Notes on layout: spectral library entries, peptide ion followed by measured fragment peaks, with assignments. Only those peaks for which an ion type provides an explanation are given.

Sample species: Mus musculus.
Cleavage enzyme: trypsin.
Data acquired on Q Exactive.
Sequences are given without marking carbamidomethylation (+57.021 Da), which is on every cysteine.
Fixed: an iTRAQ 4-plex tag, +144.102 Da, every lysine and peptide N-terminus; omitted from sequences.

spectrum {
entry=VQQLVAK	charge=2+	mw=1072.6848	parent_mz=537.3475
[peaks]
101.071|5 = imm(Q)
145.108|83 = whole tag
214.155|3 = int. QL-CO
216.182|22 = a1
242.150|5 = int. QL
244.177|28 = b1
257.124|10 = int. QQ
291.215|81 = y1
341.218|4 = int. QLV
344.242|5 = a2
362.252|100 = y2
370.209|8 = int. QQL
372.236|26 = b2
461.321|60 = y3
469.277|8 = int. QQLV
472.300|11 = a3
500.295|52 = b3
528.342|3 = prec-H2O 2+
528.839|15 = prec-NH3 2+
574.405|45 = y4
585.386|7 = a4
613.380|36 = b4
684.453|8 = a5
685.439|19 = y5-NH3
702.464|24 = y5
712.450|13 = b5
783.482|3 = b6
813.497|29 = y6-NH3
830.523|33 = y6
}
Assignment confidence: 0.98

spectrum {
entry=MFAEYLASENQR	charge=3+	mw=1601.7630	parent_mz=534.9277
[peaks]
102.055|3 = imm(E)
120.081|23 = imm(F)
136.076|50 = imm(Y)
145.108|10 = whole tag
157.134|2 = int. LA-CO
158.092|4 = y1-NH3
159.077|2 = int. AS
175.119|15 = y1
185.129|2 = int. LA
189.087|4 = int. SE-CO
199.071|2 = int. SE-H2O
217.082|3 = int. SE
243.109|3 = int. NQ
248.155|5 = a1
276.150|15 = b1
286.151|5 = y2-NH3
303.177|5 = y2
348.153|2 = int. FAE
395.223|2 = a2
400.193|7 = y3-NH3
417.221|20 = y3
423.218|13 = b2
466.263|4 = a3
494.257|32 = b3
528.253|3 = y4-H2O
546.263|14 = y4
595.303|11 = a4
615.285|3 = y5-H2O
616.269|3 = y5-NH3
623.298|100 = b4
633.295|51 = y5
664.324|2 = y11 2+
686.323|9 = y6-H2O
704.333|65 = y6
758.367|10 = a5
786.362|33 = b5
799.411|2 = y7-H2O
817.417|8 = y7
899.445|2 = b6
}
Assignment confidence: 0.99

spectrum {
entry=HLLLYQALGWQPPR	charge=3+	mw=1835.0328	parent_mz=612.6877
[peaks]
101.071|18 = imm(Q)
110.071|15 = imm(H)
136.076|95 = imm(Y)
145.109|24 = whole tag
159.092|42 = imm(W)
175.119|50 = y1
255.146|14 = y2-NH3
272.172|10 = y2
282.168|13 = b1
352.197|30 = y3-NH3
369.224|58 = y3
392.744|11 = b5 2+
395.252|40 = b2
456.774|13 = b6 2+
480.344|10 = a3
492.295|9 = b7 2+
497.285|15 = y4
508.336|75 = b3
621.420|91 = b4
683.364|24 = y5
740.383|100 = y6
784.484|24 = b5
853.465|26 = y7
912.546|14 = b6
924.500|33 = y8
1079.637|14 = b8-NH3
}
Assignment confidence: 0.90

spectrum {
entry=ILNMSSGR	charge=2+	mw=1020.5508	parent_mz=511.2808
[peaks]
104.053|2 = imm(M)
112.087|4 = imm(R-NH3)
145.108|57 = whole tag
157.108|2 = y1-H2O
158.092|16 = y1-NH3
175.119|28 = y1
200.140|1 = int. LN-CO
215.114|8 = y2-NH3
218.096|3 = int. NM-CO
228.134|10 = int. LN
230.198|13 = a1
232.140|5 = y2
246.091|6 = int. NM
258.193|18 = b1
302.146|8 = y3-NH3
315.112|2 = int. NMS-H2O
319.172|5 = y3
333.123|2 = int. NMS
359.174|3 = int. LNM
371.278|5 = b2
374.180|2 = y7-NH3 2+
388.194|1 = y4-H2O
389.178|8 = y4-NH3
406.204|14 = y4
457.326|3 = a3
485.321|19 = b3
502.278|2 = prec-H2O 2+
502.769|5 = prec-NH3 2+
520.218|4 = y5-NH3
537.245|17 = y5
588.366|2 = a4
616.362|6 = b4
633.278|2 = y6-H2O
634.262|11 = y6-NH3
651.288|45 = y6
685.385|3 = b5-H2O
703.398|2 = b5
746.363|6 = y7-H2O
747.347|6 = y7-NH3
764.372|100 = y7
772.417|1 = b6-H2O
847.447|2 = b7
}
Assignment confidence: 0.99

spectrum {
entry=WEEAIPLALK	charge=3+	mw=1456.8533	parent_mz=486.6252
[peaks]
102.055|4 = imm(E)
145.108|40 = whole tag
282.181|12 = int. AIP
291.214|66 = y1
331.188|18 = b1
343.240|8 = y5 2+
404.298|53 = y2
458.309|42 = y3-NH3
460.231|16 = b2
475.336|79 = y3
561.278|8 = a3
588.421|31 = y4
589.274|61 = b3
632.317|7 = a4
660.311|100 = b4
685.472|26 = y5
745.396|3 = a5
773.395|22 = b5
}
Assignment confidence: 0.99